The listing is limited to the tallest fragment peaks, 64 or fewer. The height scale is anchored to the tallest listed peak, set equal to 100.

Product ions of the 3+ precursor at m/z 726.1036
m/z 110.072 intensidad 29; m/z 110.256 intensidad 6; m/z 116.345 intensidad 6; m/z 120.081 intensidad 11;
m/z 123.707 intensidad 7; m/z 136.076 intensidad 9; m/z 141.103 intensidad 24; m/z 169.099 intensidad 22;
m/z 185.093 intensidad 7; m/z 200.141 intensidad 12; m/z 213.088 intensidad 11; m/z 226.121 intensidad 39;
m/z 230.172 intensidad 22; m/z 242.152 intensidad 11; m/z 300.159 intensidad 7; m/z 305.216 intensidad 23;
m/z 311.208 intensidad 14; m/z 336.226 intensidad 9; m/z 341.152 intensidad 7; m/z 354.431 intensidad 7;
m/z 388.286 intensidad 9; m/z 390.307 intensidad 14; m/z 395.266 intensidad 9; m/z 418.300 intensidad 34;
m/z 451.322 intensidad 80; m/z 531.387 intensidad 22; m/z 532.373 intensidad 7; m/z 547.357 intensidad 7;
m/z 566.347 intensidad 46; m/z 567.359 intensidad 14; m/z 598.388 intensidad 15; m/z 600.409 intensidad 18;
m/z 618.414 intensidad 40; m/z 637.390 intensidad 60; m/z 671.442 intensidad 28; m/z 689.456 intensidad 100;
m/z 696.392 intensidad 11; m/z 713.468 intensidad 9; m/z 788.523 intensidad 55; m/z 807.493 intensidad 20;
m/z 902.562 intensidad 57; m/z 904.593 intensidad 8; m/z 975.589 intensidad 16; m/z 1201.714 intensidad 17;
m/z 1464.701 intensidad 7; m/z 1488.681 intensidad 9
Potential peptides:
- [TMTpro]-LLSAVNLADPAGLADK[TMTpro] [99%]
Modifications: a TMTpro tag on the N-terminus and a TMTpro tag on K16
Theoretical neutral mass: 2175.2760 Da
Bonds covered: 11 of 15
From protein: Autophagy-related protein 2 homolog A (Atg2a, Q6P4T0)
Location: 300-315
Measured neutral mass: 2175.289 Da
Stretches of unproven order: L7-D9, P10-A11, G12-L13
Explained peaks: 141.103 is internal PA-CO, 169.099 is internal PA, 185.093 is internal DP-CO, 213.088 is internal DP, 226.121 is internal PAG, 242.152 is internal AGL, 300.159 is internal LAD, 305.216 is whole tag, 390.307 is a1, 418.300 is b1, 451.322 is y1, 531.387 is b2, 566.347 is y2, 600.409 is b3-H2O, 618.414 is b3, 637.390 is y3, 671.442 is b4-H2O, 689.456 is b4, 788.523 is b5, 807.493 is y5, 902.562 is b6, 975.589 is y7, 1201.714 is b9

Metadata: Source species: Mus musculus. The sample: material: medial prefrontal cortex. Digestion: trypsin. Spectrometer: Orbitrap Fusion Lumos.